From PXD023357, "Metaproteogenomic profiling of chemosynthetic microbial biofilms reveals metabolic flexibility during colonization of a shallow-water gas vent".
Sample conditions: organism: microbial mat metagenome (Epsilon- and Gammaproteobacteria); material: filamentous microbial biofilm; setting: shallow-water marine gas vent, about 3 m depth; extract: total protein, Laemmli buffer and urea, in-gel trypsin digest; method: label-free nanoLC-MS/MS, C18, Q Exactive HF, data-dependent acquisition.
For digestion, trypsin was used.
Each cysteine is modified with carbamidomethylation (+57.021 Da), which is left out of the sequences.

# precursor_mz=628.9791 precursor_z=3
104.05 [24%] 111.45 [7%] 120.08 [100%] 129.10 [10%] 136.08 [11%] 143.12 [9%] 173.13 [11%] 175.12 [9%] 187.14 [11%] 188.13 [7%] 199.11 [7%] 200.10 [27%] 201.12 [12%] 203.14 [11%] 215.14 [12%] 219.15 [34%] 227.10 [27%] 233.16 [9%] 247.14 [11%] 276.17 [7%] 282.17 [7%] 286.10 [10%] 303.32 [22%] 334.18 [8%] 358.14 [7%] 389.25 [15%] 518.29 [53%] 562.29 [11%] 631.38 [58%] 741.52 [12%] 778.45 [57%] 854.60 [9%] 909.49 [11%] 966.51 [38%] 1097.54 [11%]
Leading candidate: FVSIDPEMGMFLELTR (prob. 0.99)
Formula: C85H133N19O25S2
Calculated mass: 1883.9161 Da
Matched intensity: 78%
Bonds covered: 12 of 15
Residues whose order the peaks leave open: F1-V2, I4-D5, P6-E7
Fragment matches:
  104.05 imm M
  120.08 imm F
  173.13 internal-SI-CO
  175.12 y1+
  187.14 internal-LT-CO
  199.11 internal-PE-CO
  201.12 internal-SI
  215.14 internal-LT
  219.15 a2+
  227.10 internal-PE
  247.14 b2+
  276.17 y2+
  334.18 b3+
  358.14 internal-PEM
  389.25 y3+
  518.29 y4+
  562.29 b5+
  631.38 y5+
  778.45 y6+
  909.49 y7+
  966.51 y8+
  1097.54 y9+